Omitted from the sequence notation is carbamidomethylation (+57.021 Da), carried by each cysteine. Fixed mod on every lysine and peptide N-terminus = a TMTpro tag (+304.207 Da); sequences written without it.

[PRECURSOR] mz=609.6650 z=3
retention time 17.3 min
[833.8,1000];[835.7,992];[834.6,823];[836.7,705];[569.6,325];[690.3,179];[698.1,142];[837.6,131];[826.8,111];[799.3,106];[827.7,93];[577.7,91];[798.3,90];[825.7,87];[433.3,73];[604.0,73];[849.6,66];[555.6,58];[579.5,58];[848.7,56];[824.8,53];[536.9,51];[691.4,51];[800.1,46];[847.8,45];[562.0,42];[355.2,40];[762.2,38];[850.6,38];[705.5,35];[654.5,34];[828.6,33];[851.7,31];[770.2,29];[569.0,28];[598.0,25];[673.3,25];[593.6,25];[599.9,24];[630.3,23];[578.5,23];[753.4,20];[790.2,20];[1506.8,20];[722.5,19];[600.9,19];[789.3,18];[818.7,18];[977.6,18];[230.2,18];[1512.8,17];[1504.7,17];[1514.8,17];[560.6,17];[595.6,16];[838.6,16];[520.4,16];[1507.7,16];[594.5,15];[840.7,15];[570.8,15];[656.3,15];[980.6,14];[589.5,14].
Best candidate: QSGQKPCGSGGR
How sure: confident, 99%
Elemental formula: C62[13C]14H129N21[15N]4O24S | Calculated monoisotopic mass: 1825.9714 Da | Error: +1.0 ppm | Intensity explained: 20% | Bonds covered: 7 of 11 | Precursor neutral mass: 1825.973 Da | Residues whose order the peaks leave open: Q1-S2, P6-S9
Assigned peaks: 690.3 y7; 562.0 y8 2+; 654.5 y10 2+; 520.4 b2; 577.7 b3; 705.5 b4; 569.6 b5 2+; 770.2 b9 2+; 798.3 b10 2+; 826.8 b11 2+; 673.3 y7-NH3; 698.1 y11 2+ or b7 2+; 604.0 p-H2O 3+; 578.5 b3 isotope; 691.4 y7 isotope

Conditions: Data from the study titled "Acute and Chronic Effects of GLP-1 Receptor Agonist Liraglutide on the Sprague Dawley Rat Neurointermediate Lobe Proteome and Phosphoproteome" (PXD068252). The sample under study is from Rattus norvegicus. Recorded for this sample: material: neurointermediate lobe of pituitary; strain: Sprague Dawley; fraction: 10. The protease here was trypsin. Instrument: Orbitrap Fusion Lumos; fragmentation: CID. The fragment scans are low resolution (about ±0.5 m/z).